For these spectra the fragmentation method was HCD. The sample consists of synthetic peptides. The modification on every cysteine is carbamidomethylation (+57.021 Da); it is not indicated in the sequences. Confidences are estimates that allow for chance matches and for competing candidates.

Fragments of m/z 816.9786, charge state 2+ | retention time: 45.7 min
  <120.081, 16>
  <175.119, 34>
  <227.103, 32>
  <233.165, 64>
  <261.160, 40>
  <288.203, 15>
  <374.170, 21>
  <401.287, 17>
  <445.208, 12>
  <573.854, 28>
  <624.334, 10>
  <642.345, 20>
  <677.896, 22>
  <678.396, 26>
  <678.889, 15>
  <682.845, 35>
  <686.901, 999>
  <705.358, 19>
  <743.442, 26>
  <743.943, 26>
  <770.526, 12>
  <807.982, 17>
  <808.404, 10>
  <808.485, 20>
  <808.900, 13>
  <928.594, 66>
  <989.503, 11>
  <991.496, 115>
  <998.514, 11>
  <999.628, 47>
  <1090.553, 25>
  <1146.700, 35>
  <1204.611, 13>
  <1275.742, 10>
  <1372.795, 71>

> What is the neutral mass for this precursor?
Evaluating 2 × (m/z − 1.00728) gives 1631.943 Da.

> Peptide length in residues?
It contains 14 residues.

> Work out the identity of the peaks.
175.12 -> y1, 288.20 -> y2, 401.29 -> y3, 770.53 -> y6, 928.59 -> y8, 999.63 -> y9, 1146.70 -> y10, 573.85 -> y10 2+, 1275.74 -> y11, 1372.80 -> y12, 686.90 -> y12 2+, 743.44 -> y13 2+, 261.16 -> b2, 705.36 -> b6, 991.50 -> b9, 677.90 -> y12-H2O 2+, 233.17 -> a2, 227.10 -> int. PE, 374.17 -> int. PEF, 445.21 -> int. PEFA, 120.08 -> imm F, 678.40 -> y12-H2O 2+ 13C, 743.94 -> y13 2+ 13C

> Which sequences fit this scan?
1) FLPEFAGTQLKILR, probability 99%

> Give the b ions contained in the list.
b2, b6 and b9.

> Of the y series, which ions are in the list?
y1, y2, y3, y6, y8, y9, y10, y11, y12 and y13.

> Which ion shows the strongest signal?
The ion y12 2+ gives the peak at m/z 686.901; it corresponds to the last 12 residues (PEFAGTQLKILR), charge 2+.